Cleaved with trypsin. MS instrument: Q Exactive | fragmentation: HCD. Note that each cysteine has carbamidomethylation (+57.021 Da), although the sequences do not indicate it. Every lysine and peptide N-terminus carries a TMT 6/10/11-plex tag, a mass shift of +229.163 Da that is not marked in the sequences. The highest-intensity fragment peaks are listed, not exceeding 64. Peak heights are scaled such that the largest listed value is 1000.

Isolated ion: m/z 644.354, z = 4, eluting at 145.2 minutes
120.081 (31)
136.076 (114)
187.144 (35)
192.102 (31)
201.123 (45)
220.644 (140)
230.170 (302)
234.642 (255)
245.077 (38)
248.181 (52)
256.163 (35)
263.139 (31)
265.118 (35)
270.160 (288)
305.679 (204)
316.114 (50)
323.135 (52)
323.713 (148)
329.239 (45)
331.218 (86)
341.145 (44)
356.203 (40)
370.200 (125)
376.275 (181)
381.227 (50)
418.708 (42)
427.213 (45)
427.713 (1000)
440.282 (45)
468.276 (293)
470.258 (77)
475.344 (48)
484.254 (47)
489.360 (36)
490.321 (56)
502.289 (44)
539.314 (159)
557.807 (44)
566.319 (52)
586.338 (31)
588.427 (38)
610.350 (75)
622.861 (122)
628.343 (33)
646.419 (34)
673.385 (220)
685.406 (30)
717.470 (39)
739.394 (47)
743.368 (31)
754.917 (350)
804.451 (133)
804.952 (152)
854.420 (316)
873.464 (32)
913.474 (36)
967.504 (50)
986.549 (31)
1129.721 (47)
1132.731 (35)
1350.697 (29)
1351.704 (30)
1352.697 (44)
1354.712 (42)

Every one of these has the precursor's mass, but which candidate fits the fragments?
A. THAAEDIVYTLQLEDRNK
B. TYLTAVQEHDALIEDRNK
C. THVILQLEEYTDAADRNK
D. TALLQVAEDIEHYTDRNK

Option A. Matched fragment ions of the b and y series: 24 for A, 7 for B, 8 for C and 6 for D.

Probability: 99%
Peak labels: 136.076 immonium Y; 230.170 intact tag; 234.642 b2 2+; 245.077 internal ED; 263.139 internal VY; 265.118 internal YT; 270.160 b3 2+; 305.679 b4 2+; 316.114 internal AED; 323.713 y3 2+; 331.218 b1; 370.200 b5 2+; 376.275 y1; 381.227 y4 2+; 418.708 b6-H2O 2+; 427.713 b6 2+; 440.282 a2; 468.276 b2; 484.254 b7 2+; 490.321 y2; 502.289 y6 2+; 539.314 b3; 557.807 y7-NH3 2+; 566.319 y7 2+; 610.350 b4; 622.861 y8 2+; 646.419 y3; 673.385 y9 2+; 739.394 b5; 754.917 y10 2+; 804.451 y11 2+; 804.952 y11 2+ M+1; 854.420 b6; 873.464 y5-NH3; 967.504 b7; 986.549 y6-NH3